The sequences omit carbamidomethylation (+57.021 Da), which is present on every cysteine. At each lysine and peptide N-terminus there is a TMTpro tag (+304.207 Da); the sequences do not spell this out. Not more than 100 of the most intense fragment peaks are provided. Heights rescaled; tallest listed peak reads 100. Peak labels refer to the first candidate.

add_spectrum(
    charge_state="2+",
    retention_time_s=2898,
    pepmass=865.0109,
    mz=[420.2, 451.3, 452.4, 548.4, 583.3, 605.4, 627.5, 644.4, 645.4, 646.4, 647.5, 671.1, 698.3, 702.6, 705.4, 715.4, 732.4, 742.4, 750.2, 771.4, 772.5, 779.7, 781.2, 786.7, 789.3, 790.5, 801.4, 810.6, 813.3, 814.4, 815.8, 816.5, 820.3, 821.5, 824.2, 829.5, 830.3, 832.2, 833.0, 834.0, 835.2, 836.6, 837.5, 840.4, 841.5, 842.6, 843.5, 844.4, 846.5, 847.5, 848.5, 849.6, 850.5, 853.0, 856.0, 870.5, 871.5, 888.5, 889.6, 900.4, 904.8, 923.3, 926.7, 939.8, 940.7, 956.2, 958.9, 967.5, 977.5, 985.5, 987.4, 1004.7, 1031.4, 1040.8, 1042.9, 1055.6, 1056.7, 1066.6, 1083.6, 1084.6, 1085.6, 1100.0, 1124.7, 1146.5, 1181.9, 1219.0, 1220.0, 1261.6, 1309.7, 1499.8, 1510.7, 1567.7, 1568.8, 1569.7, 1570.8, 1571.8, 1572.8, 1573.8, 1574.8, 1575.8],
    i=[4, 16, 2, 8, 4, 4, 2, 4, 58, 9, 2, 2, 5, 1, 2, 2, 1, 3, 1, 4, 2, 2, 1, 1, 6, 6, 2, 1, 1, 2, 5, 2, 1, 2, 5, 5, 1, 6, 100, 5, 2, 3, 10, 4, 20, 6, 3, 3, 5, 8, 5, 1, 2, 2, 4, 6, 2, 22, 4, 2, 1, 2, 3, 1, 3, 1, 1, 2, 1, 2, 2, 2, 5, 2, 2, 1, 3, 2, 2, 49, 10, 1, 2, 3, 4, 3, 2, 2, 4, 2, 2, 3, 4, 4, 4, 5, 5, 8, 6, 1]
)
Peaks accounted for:
b1 420.2
y1 451.3
y1 isotope 452.4
b3 605.4
y3 645.4
y3 isotope 646.4
b5-H2O 771.4
b5-H2O isotope 772.5
b5 789.3
y5 841.5
y5 isotope 842.6
precursor-H2O 2+ 856.0
b6-H2O 870.5
b6 888.5
b6 isotope 889.6
y6 940.7
a8 1056.7
b8 1084.6
b8 isotope 1085.6
y10 1309.7
ID: DQGPSVPVPPK
Estimated probability: 0.99
Calculated mass: 1728.0067 Da | Error: +0.3 ppm | Share of listed intensity explained: 42% | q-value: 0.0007 | Organism: Homo sapiens

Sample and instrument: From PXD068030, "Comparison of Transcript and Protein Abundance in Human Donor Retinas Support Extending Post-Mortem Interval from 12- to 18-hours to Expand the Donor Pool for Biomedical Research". Sample organism: Homo sapiens. Recorded for this sample: material: retina (macular punch inferior to fovea); mixed in multiplex: post-mortem interval 12 h and 18 h, 7 donors; fraction: high pH fraction 25% acetonitrile. Proteolysis: trypsin. Tandem mass spectra were obtained on Orbitrap Eclipse by means of CID fragmentation. The fragment scans are low resolution (about ±0.5 m/z).